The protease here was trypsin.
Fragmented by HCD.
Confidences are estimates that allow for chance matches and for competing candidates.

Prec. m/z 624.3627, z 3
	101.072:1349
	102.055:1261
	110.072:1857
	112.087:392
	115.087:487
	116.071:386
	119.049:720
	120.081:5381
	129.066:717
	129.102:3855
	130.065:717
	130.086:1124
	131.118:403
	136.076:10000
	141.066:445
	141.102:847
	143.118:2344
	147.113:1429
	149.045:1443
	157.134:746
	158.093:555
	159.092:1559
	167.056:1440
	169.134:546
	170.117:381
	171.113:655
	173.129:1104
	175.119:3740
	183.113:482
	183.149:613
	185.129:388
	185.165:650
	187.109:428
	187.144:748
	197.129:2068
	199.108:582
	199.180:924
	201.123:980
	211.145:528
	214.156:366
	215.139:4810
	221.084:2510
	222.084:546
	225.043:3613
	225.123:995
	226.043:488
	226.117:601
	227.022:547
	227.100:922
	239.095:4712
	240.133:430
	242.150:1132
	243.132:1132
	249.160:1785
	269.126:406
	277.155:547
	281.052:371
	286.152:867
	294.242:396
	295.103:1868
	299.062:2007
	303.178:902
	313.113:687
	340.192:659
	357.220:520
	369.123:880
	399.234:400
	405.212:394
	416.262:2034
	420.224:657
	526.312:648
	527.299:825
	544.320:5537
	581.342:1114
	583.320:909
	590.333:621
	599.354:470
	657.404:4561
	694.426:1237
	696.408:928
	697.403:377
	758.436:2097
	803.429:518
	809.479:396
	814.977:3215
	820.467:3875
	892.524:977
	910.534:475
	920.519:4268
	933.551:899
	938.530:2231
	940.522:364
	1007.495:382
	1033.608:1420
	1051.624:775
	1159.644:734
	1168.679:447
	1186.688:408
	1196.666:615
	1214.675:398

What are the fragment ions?
175.119: y(1)+ +R; 303.178: y(2)+ +Q; 416.262: y(3)+ +L; 544.320: y(4)+ +Q; 657.404: y(5)+ +I; 820.467: y(6)+ +Y; 933.551: y(7)+ +I; 1159.644: y(9)+ +PE; 758.436: y(12)++ +SRL; 814.977: y(13)++ +I; 243.132: b(2)+ +EL; 599.354: b(5)+ +ISR; 938.530: b(8)+ +LPE; 526.312: b(9)++ +I; 1214.675: b(10)+ +Y; 158.093: y(1)-NH3+; 286.152: y(2)-NH3+; 399.234: y(3)-NH3+; 225.123: b(2)-H2O+; 581.342: b(5)-H2O+; 694.426: b(6)-H2O+; 920.519: b(8)-H2O+; 1033.608: b(9)-H2O+; 1196.666: b(10)-H2O+; 102.055: a(1)+; 215.139: a(2)+; 910.534: a(8)+; 1186.688: a(10)+; 173.129: internal-IS-CO; 183.113: internal-IS-H2O; 183.149: internal-LP-CO; 199.108: internal-PE-CO; 201.123: internal-IS; 211.145: internal-LP; 214.156: internal-IQ-CO; 227.100: internal-PE; 242.150: internal-IQ; 249.160: internal-IY-CO; 277.155: internal-IY; 405.212: internal-YIQ; 101.072: imm. Q; 112.087: imm. R-NH3; 136.076: imm. Y

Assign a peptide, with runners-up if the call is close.
ELISRLPEIYIQLQR - very strong, 99%

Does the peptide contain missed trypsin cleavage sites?
The chain stayed uncut after R5, which makes 1.

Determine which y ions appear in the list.
y1, y2, y3, y4, y5, y6, y7, y9, y12 and y13.

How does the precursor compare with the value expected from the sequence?
theoretical_mz=624.3632; error=-0.7 ppm.

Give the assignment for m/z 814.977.
The ion at m/z 814.977 is y(13)++, corresponding to the last 13 residues (ISRLPEIYIQLQR), charge 2+.